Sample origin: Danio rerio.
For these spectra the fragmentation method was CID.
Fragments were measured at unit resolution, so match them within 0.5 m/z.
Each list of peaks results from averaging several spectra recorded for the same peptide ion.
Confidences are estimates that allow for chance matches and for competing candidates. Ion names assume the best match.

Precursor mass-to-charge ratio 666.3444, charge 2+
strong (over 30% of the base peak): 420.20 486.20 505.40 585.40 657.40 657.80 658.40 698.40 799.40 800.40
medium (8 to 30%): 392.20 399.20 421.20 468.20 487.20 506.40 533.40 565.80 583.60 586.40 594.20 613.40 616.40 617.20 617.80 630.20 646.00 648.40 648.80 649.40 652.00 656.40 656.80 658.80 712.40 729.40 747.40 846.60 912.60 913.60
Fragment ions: 399.20 = y3; 486.20 = y4; 585.40 = y5; 698.40 = y6; 799.40 = y7; 912.60 = y8; 420.20 = b4; 533.40 = b5; 747.40 = b7; 846.60 = b8; 468.20 = y4-H2O; 616.40 = b6-H2O; 729.40 = b7-H2O; 392.20 = a4; 657.80 = p-H2O++; 487.20 = y4 isotope; 586.40 = y5 isotope; 800.40 = y7 isotope; 913.60 = y8 isotope
Peptide: Q[Gln->pyro-Glu]GNHITLVSHSR [99%]
PTMs: cyclisation to pyroglutamate on Q1
Calculated monoisotopic mass: 1330.6742 Da
Matched intensity: 57%
Bonds covered: 6 of 11
Order taken from the database: Q1-H4, H10-R12